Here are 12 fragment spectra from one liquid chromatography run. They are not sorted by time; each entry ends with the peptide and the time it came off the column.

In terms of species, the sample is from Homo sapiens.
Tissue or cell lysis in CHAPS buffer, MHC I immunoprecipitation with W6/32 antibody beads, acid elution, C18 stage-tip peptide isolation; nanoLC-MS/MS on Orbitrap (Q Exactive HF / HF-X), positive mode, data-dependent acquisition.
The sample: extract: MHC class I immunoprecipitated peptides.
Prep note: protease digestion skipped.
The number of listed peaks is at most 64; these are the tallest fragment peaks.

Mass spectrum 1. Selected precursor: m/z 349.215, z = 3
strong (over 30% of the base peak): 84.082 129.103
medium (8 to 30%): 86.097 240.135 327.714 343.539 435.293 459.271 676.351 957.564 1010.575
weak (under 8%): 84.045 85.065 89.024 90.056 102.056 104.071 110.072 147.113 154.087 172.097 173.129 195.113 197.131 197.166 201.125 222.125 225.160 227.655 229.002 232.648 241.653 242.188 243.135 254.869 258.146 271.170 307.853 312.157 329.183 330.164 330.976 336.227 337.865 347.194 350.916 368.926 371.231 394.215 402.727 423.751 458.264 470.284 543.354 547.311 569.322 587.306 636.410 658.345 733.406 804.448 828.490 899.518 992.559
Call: KLKESLEKA (0.99)
Labelled peaks: 84.045 E-H2O immonium, 84.082 K-NH3 immonium, 86.097 L/I immonium, 90.056 y1, 102.056 E immonium, 201.125 y2-NH3, 225.160 b2-NH3, 241.653 b4-NH3^2, 242.188 b2, 329.183 y3-H2O, 330.164 y3-NH3, 343.539 parent-NH3^3, 347.194 y3, 371.231 int LKE, 394.215 y7-NH3^2, 402.727 y7^2, 458.264 int LKES, 459.271 y8^2, 470.284 b8-NH3^2, 547.311 y5, 658.345 y6-H2O, 676.351 y6, 804.448 y7, 828.490 b7, 899.518 y8-H2O
Elution time: 24.8 minutes

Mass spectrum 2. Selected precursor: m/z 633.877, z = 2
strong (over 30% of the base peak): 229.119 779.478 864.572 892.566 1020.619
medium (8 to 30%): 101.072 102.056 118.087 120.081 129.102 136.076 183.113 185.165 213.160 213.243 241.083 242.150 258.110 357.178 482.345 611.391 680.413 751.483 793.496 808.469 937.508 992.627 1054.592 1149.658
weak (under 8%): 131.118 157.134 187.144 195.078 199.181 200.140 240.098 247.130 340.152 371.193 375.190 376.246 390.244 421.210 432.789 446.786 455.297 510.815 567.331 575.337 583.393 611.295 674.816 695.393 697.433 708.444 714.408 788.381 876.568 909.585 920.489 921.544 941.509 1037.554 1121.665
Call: VLLREPALQEV (0.99)
Labelled peaks: 101.072 Q immonium, 102.056 E immonium, 118.087 y1, 185.165 a2, 213.160 b2, 229.119 y2-H2O, 240.098 int QE-H2O, 242.150 int LQ, 247.130 y2, 258.110 int QE, 357.178 y3-H2O, 371.193 int LQE, 375.190 y3, 390.244 b7^2, 446.786 b8^2, 482.345 b4, 510.815 b9^2, 575.337 b10^2, 583.393 a5, 611.391 b5, 708.444 b6, 751.483 a7, 779.478 b7, 864.572 a8, 892.566 b8, 941.509 y8, 992.627 a9, 1020.619 b9, 1054.592 y9, 1121.665 a10, 1149.658 b10
Elution time: 72.8 minutes

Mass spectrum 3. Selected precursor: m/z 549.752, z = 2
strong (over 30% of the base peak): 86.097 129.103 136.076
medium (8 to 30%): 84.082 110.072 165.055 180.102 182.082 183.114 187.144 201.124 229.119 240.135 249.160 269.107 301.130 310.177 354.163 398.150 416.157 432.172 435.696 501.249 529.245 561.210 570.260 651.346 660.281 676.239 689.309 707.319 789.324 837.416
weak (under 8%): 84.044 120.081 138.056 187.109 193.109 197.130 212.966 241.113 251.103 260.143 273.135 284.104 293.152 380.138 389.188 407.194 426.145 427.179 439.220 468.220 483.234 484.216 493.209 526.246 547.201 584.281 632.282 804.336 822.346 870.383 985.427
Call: LDYHMEKY (0.99)
Labelled peaks: 84.044 E-H2O immonium, 84.082 K-NH3 immonium, 86.097 L/I immonium, 110.072 H immonium, 136.076 Y immonium, 182.082 y1, 201.124 a2, 229.119 b2, 241.113 int HM-CO, 269.107 int HM, 273.135 int YH-CO, 293.152 y2-NH3, 301.130 int YH, 310.177 y2, 354.163 y5^2, 380.138 int HME-H2O, 389.188 int MEK, 398.150 int HME, 416.157 int DYH, 427.179 y6-NH3^2, 432.172 int YHM, 435.696 y6^2, 439.220 y3, 493.209 y7^2, 501.249 a4, 526.246 int HMEK, 529.245 b4, 547.201 int DYHM, 561.210 int YHME, 570.260 y4, 660.281 b5, 689.309 y5-H2O, 707.319 y5, 789.324 b6, 870.383 y6
Elution time: 53.7 minutes

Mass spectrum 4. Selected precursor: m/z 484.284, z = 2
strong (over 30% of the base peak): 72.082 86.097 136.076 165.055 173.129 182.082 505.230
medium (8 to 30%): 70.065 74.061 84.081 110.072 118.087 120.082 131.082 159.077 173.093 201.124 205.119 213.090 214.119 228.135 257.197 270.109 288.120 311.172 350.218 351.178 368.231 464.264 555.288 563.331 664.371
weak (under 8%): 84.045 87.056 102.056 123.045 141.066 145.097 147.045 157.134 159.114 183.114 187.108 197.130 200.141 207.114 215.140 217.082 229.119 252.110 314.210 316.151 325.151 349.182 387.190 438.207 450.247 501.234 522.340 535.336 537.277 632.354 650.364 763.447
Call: SLLVHNVSV (0.99)
Labelled peaks: 72.082 V immonium, 86.097 L/I immonium, 87.056 N immonium, 110.072 H immonium, 118.087 y1, 173.129 a2, 183.114 b2-H2O, 187.108 y2-H2O, 201.124 b2, 205.119 y2, 314.210 b3, 350.218 int LVH, 351.178 int VHN, 438.207 int HNVS, 450.247 int VHNV, 464.264 int LVHN, 537.277 y5-H2O, 555.288 y5, 763.447 b7
Elution time: 64.5 minutes

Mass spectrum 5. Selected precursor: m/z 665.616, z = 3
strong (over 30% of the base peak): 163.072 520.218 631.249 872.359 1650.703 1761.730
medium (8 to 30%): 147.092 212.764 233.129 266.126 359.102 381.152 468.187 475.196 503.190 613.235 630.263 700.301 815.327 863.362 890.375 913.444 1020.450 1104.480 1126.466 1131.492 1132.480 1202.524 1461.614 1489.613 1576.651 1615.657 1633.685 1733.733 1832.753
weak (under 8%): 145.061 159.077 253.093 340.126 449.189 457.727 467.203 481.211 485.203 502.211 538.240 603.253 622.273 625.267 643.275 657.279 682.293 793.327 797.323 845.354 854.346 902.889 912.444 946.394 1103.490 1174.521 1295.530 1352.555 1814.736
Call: YSDHQPSGPYYGHSGQASG (0.99)
Labelled peaks: 145.061 y2-H2O, 159.077 int AS, 163.072 y2, 253.093 int DH, 266.126 int HQ, 340.126 int SDH, 381.152 int DHQ, 468.187 int SDHQ, 475.196 a4, 481.211 int GPYY, 485.203 b9^2, 503.190 b4, 603.253 a5, 613.235 b5-H2O, 625.267 y7-H2O, 631.249 b5, 643.275 y7, 682.293 y8-H2O, 700.301 y8, 797.323 b7-H2O, 815.327 b7, 845.354 y9-H2O, 854.346 b8-H2O, 863.362 y9, 872.359 b8, 1104.480 a10, 1132.480 b10, 1295.530 b11, 1352.555 b12, 1461.614 a13, 1489.613 b13, 1576.651 b14, 1615.657 b15-H2O, 1633.685 b15, 1733.733 a16, 1761.730 b16, 1814.736 b17-H2O, 1832.753 b17
Elution time: 35.6 minutes

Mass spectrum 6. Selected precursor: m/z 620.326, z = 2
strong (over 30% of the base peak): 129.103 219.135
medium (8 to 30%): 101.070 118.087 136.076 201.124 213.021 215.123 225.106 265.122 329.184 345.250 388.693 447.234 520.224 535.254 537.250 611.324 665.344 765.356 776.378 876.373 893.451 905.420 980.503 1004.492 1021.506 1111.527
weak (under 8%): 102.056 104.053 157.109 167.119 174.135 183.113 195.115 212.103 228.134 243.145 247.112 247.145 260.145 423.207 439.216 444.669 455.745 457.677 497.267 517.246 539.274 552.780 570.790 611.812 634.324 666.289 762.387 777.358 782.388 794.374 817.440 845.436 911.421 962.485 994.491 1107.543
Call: KMYNKEVQTV (0.99)
Labelled peaks: 101.070 Q immonium, 102.056 E immonium, 104.053 M immonium, 118.087 y1, 136.076 Y immonium, 201.124 y2-H2O, 219.135 y2, 228.134 int VQ, 243.145 int NK, 260.145 b2, 329.184 y3-H2O, 388.693 b6-H2O^2, 423.207 b3, 447.234 b7^2, 520.224 b4-NH3, 535.254 int YNKE, 537.250 b4, 552.780 b9-H2O^2, 611.324 parent-H2O^2, 611.812 parent-NH3^2, 665.344 b5, 776.378 b6-H2O, 777.358 b6-NH3, 794.374 b6, 817.440 y7, 893.451 b7, 962.485 y8-H2O, 980.503 y8, 1004.492 b8-NH3, 1021.506 b8, 1111.527 y9
Elution time: 35.0 minutes

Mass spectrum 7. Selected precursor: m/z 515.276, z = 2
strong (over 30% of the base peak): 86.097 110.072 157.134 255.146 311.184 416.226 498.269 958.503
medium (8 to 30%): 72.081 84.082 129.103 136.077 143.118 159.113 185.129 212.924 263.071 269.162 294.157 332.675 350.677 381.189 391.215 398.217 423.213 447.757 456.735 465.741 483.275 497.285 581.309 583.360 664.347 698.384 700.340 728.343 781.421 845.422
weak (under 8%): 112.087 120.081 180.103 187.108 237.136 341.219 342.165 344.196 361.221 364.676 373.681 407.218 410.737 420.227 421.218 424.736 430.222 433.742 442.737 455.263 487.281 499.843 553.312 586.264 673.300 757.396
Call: ALM(+15.99)DKSLHV (0.99)
Labelled peaks: 72.081 V immonium, 84.082 K-NH3 immonium, 86.097 L/I immonium, 110.072 H immonium, 157.134 a2, 185.129 b2, 237.136 y2-H2O, 255.146 y2, 263.071 int M(+15.99)D, 391.215 y7-CH4SO^2, 423.213 y7^2, 455.263 y4, 456.735 b8^2, 483.275 parent-CH4SO^2, 583.360 y5, 698.384 y6, 757.396 b7-H2O, 781.421 y7-CH4SO, 845.422 y7, 958.503 y8
Elution time: 43.9 minutes

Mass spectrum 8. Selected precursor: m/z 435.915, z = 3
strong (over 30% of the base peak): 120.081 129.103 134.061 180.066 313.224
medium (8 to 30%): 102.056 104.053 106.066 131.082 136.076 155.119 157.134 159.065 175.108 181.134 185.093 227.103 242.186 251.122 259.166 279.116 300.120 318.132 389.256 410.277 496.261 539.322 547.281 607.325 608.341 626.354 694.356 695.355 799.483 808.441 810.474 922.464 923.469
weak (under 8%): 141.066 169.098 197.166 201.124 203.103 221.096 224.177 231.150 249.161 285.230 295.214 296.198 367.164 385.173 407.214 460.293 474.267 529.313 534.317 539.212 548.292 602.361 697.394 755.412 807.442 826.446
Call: KIAPESAIKFMA (0.99)
Labelled peaks: 102.056 E immonium, 104.053 M immonium, 120.081 F immonium, 221.096 y2, 224.177 b2-H2O, 242.186 b2, 285.230 a3, 295.214 b3-H2O, 296.198 b3-NH3, 313.224 b3, 385.173 int APES, 389.256 int IKF, 407.214 int KFM, 410.277 b4, 460.293 int AIKF, 496.261 y4, 534.317 b10-H2O^2, 539.322 b5, 608.341 b6-H2O, 626.354 b6, 697.394 b7, 810.474 b8
Elution time: 67.7 minutes

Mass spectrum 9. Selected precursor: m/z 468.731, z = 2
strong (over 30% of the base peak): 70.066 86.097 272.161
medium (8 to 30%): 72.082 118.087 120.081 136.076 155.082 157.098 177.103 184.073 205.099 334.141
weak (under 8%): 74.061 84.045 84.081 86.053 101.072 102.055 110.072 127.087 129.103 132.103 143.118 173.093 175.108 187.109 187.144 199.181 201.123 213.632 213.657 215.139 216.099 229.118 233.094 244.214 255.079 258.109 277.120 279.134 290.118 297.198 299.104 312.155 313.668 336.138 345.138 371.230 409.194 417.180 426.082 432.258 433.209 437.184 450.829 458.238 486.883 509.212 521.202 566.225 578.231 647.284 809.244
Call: TMGFEVPGV (0.99)
Labelled peaks: 70.066 P immonium, 72.082 V immonium, 74.061 a1, 84.045 E-H2O immonium, 102.055 E immonium, 118.087 y1, 120.081 F immonium, 127.087 int PG-CO, 155.082 int PG, 157.098 y2-H2O, 175.108 y2, 201.123 int EV-CO, 205.099 a2, 229.118 int EV, 233.094 b2, 272.161 y3, 277.120 int FE, 290.118 b3, 334.141 int GFE, 336.138 int MGF, 371.230 y4, 409.194 a4, 433.209 int GFEV, 437.184 b4, 566.225 b5, 647.284 b6-H2O
Elution time: 89.2 minutes

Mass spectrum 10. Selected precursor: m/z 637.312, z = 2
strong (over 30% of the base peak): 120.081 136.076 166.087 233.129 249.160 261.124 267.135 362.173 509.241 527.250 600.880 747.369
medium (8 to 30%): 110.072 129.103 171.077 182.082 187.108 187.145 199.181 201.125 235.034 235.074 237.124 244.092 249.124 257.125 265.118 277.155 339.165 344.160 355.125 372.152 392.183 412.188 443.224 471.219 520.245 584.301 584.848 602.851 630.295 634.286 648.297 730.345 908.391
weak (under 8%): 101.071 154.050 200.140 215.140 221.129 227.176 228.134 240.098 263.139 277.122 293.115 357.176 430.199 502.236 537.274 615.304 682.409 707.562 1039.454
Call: YLDQQVPYTF (0.99)
Labelled peaks: 101.071 Q immonium, 120.081 F immonium, 136.076 Y immonium, 166.087 y1, 200.140 int QV-CO, 228.134 int QV, 233.129 int PY-CO, 237.124 int YT-CO, 244.092 int DQ, 249.124 y2-H2O, 249.160 a2, 257.125 int QQ, 261.124 int PY, 265.118 int YT, 267.135 y2, 277.155 b2, 344.160 int PYT-H2O, 357.176 int LDQ, 362.173 int PYT, 372.152 int DQQ, 392.183 b3, 412.188 y3-H2O, 430.199 y3, 471.219 int DQQV, 502.236 b4-H2O, 509.241 y4-H2O, 520.245 b4, 527.250 y4, 630.295 b5-H2O, 648.297 b5, 730.345 b6-NH3, 747.369 b6
Elution time: 85.0 minutes

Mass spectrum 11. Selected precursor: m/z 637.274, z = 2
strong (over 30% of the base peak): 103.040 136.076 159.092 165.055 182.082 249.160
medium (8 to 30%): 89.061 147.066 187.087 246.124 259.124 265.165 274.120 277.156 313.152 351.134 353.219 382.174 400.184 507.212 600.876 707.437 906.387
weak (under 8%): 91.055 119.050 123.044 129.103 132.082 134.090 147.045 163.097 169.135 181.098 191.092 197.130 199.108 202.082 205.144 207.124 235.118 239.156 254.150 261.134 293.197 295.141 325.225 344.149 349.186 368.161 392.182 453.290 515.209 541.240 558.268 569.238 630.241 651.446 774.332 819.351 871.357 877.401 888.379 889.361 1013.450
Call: YLDDPTNSWY (0.99)
Labelled peaks: 136.076 Y immonium, 159.092 W immonium, 181.098 int PT-H2O, 182.082 y1, 199.108 int PT, 202.082 int NS, 246.124 int SW-CO, 249.160 a2, 274.120 int SW, 277.156 b2, 295.141 int PTN-H2O, 313.152 int PTN, 344.149 int LDD, 368.161 y2, 392.182 b3, 400.184 int PTNS, 507.212 b4, 569.238 y4, 819.351 b7, 888.379 b8-H2O, 889.361 b8-NH3, 906.387 b8
Elution time: 79.5 minutes

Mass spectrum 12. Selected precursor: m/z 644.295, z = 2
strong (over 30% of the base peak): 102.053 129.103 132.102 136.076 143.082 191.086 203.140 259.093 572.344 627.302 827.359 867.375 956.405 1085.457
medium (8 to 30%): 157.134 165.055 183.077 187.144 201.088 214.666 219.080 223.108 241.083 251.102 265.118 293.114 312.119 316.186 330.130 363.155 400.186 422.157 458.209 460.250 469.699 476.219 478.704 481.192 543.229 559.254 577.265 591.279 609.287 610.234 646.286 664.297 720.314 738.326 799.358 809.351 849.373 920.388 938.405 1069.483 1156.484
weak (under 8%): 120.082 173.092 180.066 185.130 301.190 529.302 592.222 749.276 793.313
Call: SMKETSYEEAL (0.99)
Labelled peaks: 132.102 y1, 136.076 Y immonium, 173.092 int EA-CO, 183.077 int EA-H2O, 185.130 y2-H2O, 191.086 a2, 201.088 int EA, 203.140 y2, 219.080 b2, 223.108 int SY-CO, 241.083 int EE-H2O, 251.102 int SY, 259.093 int EE, 265.118 int YE-CO, 293.114 int YE, 312.119 int EEA-H2O, 330.130 int EEA, 422.157 int YEE, 458.209 b4-H2O, 469.699 b8-H2O^2, 476.219 b4, 478.704 b8^2, 481.192 int ETSY, 543.229 b9^2, 559.254 b5-H2O, 577.265 b5, 646.286 b6-H2O, 664.297 b6, 809.351 b7-H2O, 827.359 b7, 938.405 b8-H2O, 956.405 b8, 1085.457 b9, 1156.484 b10
Elution time: 53.8 minutes